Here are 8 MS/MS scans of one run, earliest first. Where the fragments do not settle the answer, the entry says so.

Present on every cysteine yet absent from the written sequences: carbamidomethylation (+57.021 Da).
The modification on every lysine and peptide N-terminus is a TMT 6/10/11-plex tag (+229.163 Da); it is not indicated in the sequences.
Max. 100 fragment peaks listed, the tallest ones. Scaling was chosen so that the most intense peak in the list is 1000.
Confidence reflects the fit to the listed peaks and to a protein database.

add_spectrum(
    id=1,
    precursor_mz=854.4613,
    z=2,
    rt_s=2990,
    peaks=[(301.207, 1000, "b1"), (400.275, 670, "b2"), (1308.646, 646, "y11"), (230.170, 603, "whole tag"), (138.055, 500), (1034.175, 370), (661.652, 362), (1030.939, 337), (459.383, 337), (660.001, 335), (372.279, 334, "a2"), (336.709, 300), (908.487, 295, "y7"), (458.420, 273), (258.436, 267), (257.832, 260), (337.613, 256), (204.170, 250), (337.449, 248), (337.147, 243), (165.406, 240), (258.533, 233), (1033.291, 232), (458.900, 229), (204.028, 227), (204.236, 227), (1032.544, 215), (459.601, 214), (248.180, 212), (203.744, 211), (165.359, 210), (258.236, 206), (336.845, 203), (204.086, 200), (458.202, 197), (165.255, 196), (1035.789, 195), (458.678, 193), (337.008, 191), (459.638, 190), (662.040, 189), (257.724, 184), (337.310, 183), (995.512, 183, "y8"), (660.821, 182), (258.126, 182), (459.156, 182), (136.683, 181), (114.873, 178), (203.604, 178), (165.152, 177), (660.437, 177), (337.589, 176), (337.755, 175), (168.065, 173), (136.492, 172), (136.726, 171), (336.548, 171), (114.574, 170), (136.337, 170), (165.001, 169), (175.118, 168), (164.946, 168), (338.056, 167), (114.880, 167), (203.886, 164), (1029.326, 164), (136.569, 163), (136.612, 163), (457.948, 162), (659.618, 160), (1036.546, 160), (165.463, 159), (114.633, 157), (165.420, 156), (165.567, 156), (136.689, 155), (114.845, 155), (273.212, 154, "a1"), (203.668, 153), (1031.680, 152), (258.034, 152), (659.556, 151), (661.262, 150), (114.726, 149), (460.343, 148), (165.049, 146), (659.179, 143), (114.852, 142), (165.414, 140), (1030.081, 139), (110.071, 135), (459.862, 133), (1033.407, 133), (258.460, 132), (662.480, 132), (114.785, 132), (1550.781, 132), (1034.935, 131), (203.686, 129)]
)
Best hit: AVPSESPSSSSSK (very likely)
Explained intensity: 18% | Taxon: Mus musculus

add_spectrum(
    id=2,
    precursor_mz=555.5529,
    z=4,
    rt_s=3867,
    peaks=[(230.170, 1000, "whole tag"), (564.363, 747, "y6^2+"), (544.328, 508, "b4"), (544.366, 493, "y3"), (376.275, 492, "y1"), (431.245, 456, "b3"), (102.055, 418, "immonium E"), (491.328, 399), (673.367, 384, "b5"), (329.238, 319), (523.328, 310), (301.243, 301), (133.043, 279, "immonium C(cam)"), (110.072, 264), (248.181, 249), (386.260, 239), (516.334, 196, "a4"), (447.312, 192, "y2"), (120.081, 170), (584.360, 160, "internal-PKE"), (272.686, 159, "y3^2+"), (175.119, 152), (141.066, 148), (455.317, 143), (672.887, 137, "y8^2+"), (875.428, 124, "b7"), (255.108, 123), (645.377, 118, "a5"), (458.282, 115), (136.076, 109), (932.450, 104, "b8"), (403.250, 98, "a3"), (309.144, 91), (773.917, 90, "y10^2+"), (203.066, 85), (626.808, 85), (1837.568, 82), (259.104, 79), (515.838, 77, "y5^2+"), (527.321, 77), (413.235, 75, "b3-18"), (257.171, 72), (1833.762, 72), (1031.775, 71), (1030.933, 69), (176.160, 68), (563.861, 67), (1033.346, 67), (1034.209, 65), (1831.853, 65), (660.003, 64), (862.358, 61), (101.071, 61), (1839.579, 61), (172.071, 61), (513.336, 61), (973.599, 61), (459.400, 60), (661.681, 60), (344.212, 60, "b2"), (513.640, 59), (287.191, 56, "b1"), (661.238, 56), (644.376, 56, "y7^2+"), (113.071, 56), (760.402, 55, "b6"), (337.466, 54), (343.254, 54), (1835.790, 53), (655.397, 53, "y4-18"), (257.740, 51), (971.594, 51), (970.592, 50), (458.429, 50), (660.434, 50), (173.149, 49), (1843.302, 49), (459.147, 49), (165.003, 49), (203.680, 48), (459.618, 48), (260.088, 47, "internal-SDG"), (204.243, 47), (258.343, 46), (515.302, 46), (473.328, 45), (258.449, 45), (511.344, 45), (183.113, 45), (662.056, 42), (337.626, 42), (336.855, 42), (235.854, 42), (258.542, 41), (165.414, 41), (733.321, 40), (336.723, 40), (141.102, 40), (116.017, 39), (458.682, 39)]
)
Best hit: GGSLESDGCPKEPAK (near certain)
Explained intensity: 51% | Taxon: Mus musculus

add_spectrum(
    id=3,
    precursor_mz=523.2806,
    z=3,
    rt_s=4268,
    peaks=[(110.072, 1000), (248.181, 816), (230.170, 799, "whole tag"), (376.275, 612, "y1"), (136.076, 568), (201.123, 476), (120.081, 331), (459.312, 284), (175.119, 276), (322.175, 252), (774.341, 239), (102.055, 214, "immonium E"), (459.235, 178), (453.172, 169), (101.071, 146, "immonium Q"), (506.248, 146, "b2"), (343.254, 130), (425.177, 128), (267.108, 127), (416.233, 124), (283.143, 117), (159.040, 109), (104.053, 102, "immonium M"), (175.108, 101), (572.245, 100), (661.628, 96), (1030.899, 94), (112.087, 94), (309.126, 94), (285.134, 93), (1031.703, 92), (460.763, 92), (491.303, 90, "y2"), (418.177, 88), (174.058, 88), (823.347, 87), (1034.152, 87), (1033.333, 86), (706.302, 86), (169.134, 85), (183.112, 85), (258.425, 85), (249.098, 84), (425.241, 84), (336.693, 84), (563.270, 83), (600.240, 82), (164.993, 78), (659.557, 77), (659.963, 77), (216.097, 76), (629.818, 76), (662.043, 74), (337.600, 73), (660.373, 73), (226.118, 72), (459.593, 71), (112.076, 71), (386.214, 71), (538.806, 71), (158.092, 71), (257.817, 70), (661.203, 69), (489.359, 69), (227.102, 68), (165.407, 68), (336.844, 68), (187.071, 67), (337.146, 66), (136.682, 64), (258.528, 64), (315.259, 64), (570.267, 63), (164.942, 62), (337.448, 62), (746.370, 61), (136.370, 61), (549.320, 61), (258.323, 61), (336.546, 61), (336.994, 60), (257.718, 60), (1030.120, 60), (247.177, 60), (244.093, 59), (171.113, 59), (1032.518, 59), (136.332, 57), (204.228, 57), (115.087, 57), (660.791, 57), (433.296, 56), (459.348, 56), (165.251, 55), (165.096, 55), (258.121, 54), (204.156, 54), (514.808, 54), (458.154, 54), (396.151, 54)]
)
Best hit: EM(+15.99)LQAQMDK (likely)

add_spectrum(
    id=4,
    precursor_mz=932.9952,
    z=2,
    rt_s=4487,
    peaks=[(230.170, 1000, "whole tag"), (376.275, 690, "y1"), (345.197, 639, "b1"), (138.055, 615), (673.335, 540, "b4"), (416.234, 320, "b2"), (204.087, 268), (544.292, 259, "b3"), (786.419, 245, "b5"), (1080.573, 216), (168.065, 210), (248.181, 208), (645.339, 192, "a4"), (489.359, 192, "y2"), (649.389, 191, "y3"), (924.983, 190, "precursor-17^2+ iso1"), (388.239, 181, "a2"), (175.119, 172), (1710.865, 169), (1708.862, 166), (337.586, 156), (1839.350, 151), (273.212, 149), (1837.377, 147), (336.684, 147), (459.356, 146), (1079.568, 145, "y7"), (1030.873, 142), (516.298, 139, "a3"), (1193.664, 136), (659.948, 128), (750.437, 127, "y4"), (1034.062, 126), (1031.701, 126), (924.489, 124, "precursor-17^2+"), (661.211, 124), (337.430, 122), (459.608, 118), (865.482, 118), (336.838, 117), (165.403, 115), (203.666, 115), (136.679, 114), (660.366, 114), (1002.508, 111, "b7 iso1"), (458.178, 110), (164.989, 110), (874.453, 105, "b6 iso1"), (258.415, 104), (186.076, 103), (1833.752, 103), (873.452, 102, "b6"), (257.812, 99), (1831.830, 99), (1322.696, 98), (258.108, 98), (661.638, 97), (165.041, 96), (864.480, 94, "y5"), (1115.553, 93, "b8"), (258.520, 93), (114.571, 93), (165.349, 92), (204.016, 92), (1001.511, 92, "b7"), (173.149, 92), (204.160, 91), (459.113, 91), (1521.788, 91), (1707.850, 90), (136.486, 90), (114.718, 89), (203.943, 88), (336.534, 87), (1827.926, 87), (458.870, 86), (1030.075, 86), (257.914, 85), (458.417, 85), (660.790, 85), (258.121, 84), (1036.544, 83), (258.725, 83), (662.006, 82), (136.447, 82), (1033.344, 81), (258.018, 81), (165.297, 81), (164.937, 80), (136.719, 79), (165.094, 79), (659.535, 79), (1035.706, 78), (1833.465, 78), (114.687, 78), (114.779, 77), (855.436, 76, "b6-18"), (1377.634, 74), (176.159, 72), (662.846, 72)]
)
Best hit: DAQELSQNTCIK (near certain)
Explained intensity: 40% | Taxon: Mus musculus

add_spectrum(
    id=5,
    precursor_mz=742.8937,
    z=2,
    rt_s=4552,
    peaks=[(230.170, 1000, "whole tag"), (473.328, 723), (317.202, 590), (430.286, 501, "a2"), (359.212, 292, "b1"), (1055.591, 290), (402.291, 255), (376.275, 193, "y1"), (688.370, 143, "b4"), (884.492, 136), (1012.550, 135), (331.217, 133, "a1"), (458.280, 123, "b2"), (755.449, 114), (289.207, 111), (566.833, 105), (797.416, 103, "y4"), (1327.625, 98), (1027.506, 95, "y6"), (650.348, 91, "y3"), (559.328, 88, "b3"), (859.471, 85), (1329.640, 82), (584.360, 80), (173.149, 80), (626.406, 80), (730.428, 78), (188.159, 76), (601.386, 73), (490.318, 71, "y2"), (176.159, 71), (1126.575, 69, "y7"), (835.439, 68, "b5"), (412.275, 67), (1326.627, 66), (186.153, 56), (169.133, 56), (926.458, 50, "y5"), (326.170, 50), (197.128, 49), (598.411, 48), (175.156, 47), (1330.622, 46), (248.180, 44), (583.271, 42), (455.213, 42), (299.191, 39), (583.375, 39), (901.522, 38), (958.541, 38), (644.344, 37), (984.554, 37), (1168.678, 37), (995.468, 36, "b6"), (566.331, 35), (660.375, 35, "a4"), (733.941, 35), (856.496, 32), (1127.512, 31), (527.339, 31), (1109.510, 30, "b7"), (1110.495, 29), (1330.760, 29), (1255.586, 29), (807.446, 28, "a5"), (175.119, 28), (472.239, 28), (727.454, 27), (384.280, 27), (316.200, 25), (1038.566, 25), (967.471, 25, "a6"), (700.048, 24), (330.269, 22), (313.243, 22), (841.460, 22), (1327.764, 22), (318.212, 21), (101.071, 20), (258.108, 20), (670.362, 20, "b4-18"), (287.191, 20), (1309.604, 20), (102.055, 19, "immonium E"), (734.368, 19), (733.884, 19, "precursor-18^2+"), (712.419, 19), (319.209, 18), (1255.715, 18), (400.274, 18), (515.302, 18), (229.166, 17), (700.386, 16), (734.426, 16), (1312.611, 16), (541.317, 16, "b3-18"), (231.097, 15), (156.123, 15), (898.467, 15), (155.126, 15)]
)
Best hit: EVTEFCNK (near certain)
Explained intensity: 39% | Taxon: Mus musculus
Another precursor seems to contribute: SLPVEEQPK, charge 2, m/z 742.94; its peaks: 473.328 -> y2, 527.339 -> b3, 601.386 -> y3, 626.406 -> b4, 730.428 -> y4, 755.449 -> b5, 859.471 -> y5, 884.492 -> b6, 958.541 -> y6, 1012.550 -> b7, 1055.591 -> y7, 1168.678 -> y8

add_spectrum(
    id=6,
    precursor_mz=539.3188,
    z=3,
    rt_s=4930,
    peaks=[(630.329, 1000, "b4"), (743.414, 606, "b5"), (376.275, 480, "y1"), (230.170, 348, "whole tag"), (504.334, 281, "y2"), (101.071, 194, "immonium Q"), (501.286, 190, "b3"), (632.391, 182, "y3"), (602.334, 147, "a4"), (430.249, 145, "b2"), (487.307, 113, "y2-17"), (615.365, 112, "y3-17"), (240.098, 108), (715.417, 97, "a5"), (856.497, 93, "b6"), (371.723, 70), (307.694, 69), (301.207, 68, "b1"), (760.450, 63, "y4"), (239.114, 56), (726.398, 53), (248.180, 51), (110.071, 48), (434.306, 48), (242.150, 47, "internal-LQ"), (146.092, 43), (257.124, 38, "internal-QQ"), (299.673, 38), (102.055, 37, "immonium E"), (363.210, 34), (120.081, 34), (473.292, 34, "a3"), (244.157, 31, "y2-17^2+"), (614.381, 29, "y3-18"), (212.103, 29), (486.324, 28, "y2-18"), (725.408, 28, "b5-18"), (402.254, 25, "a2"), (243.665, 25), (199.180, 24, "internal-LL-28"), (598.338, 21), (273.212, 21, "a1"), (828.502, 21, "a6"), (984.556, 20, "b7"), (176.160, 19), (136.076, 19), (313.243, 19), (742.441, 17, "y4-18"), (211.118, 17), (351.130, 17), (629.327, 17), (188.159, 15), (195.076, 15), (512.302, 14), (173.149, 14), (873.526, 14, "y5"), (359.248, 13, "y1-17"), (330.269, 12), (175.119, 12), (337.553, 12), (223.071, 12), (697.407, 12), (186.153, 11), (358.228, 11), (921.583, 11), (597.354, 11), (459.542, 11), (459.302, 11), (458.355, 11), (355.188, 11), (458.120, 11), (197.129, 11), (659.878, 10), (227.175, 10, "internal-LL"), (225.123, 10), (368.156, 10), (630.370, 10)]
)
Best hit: AEAELLQQQK (near certain)
Explained intensity: 80% | Taxon: Mus musculus

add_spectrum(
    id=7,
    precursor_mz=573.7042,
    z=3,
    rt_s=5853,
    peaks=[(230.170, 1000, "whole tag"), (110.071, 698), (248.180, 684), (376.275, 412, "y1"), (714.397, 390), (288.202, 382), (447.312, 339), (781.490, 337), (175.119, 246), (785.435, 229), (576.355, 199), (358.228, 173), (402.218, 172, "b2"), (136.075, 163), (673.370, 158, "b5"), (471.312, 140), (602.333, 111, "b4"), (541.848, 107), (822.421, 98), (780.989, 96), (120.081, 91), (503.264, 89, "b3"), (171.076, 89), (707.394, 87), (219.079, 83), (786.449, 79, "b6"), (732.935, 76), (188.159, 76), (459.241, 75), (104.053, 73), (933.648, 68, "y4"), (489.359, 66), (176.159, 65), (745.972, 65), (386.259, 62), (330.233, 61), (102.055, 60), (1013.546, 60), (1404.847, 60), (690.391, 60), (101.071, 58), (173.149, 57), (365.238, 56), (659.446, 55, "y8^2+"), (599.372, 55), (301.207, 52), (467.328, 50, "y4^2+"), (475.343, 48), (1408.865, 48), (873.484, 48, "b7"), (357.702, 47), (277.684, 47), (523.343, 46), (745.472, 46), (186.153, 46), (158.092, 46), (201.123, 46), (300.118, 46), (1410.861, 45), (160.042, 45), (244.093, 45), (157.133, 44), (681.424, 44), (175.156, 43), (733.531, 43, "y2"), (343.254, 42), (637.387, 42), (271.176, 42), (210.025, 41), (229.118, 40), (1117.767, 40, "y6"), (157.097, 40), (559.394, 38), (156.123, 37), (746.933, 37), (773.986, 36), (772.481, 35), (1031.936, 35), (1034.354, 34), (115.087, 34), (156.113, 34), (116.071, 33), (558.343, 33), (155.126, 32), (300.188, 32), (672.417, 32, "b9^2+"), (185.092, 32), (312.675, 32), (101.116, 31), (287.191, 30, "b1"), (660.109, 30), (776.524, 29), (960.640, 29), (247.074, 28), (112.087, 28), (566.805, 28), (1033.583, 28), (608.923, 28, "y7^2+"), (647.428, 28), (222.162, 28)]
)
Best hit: GDTVALSLKK (very likely)
Explained intensity: 24% | Taxon: Mus musculus

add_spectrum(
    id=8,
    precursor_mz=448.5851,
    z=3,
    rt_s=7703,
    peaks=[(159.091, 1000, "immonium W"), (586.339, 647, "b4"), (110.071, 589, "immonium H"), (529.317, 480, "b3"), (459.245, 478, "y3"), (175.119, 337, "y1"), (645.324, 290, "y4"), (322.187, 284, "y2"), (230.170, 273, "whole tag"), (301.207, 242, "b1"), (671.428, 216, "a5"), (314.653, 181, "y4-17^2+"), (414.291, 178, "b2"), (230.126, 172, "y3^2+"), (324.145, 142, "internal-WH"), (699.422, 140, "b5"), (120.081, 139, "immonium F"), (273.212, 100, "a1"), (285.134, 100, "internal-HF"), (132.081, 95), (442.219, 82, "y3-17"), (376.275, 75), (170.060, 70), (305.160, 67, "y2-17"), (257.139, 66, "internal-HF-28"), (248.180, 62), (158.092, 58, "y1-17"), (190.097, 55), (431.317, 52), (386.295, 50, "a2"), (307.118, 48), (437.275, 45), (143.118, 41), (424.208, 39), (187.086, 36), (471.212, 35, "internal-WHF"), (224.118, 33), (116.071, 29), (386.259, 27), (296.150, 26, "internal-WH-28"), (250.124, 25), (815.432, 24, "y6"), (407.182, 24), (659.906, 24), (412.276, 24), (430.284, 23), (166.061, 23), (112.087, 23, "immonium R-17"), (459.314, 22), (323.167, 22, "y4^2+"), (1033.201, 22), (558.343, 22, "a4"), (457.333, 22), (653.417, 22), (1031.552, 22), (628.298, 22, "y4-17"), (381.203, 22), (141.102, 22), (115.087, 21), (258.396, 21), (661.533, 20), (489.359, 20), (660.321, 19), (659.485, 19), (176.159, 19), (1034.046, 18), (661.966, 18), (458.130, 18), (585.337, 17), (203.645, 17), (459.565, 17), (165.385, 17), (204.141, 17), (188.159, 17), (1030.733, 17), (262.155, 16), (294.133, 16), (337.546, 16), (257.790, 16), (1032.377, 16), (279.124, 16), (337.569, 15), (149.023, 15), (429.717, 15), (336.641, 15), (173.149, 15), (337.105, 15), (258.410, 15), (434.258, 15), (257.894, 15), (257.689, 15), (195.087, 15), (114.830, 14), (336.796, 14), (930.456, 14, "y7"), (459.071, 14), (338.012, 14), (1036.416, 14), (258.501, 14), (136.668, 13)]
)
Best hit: ALDGLWHFR (near certain)
Explained intensity: 80% | Taxon: Mus musculus

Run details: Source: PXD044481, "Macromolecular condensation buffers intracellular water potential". Species: Mus musculus. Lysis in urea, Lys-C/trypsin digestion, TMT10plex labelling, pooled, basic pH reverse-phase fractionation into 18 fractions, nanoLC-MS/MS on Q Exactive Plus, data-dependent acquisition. Recorded for this sample: material: primary lung fibroblasts; tmt channels: control, hypoosmotic, hyperosmotic, low temperature, high temperature (duplicates) mixed in one run. The digest was prepared with trypsin. Fragmentation used: HCD.